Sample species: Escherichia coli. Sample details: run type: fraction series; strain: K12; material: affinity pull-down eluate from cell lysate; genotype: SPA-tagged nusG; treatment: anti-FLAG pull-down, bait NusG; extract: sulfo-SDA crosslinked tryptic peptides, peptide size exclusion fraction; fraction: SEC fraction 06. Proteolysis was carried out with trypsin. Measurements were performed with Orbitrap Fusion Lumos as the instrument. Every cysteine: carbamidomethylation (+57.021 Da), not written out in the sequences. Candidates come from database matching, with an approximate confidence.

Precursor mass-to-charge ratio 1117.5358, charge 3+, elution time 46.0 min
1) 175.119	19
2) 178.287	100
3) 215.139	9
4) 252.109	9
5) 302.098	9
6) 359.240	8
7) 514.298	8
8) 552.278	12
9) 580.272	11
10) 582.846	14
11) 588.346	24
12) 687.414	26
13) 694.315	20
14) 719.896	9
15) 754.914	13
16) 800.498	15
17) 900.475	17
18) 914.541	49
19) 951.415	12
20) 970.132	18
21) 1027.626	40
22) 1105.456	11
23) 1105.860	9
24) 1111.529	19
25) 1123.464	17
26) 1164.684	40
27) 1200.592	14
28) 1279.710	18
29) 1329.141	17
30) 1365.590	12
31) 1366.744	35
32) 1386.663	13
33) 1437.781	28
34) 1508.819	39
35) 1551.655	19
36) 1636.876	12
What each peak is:
* 914.541 = y8
* 1027.626 = y9
* 1164.684 = y10
* 1508.819 = y14
* 1366.744 = y12
* 1437.781 = y13
* 687.414 = y6
* 588.346 = y5
* 694.315 = b6
* 1111.529 = p-H2O(3+)
* 1551.655 = b15
* 175.119 = y1
* 1279.710 = y11
* 1123.464 = b11
* 900.475 = y16(2+)
* 1329.141 = y25(2+)
* 800.498 = y7
* 582.846 = y10(2+)
* 1200.592 = y22(2+)
* 754.914 = y14(2+)
* 1636.876 = y15
* 1365.590 = b13
* 951.415 = b9
* 552.278 = a5
* 1105.456 = b11-H2O
* 580.272 = b5
* 215.139 = a2
* 252.109 = int. HN
* 302.098 = int. EGD
* 359.240 = y3
Peptide: ELAEHNGAEGDLEADYQAASDHLNLVQTALR
Conf.: near certain
Elemental formula: C141H220N42O53; Calculated mass: 3349.5811 Da; Share of listed intensity explained: 79%; Bonds covered: 19 of 30; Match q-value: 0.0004